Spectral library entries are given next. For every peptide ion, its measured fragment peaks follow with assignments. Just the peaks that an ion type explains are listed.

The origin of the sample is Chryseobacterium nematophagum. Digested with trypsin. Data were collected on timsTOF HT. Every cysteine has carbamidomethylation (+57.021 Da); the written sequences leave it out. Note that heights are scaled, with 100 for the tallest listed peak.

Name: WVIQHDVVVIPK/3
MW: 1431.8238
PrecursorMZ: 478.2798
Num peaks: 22
244.17 40 y2
258.16 16 a2
286.15 11 b2
298.22 20 internal VVV
357.25 18 y3
381.69 31 b6-17^2+
453.78 14 y8^2+
456.33 12 y4
480.22 15 internal QHDV
480.74 14 b8-17^2+
509.30 20 b4-18
517.81 16 y9^2+
555.39 20 y5
565.34 16 y10-18^2+
574.35 87 y10^2+
623.88 100 y11^2+
654.46 43 y6
762.37 17 b6-17
769.49 35 y7
861.43 13 b7-17
960.51 12 b8-17
1147.69 100 y10
How sure: 0.99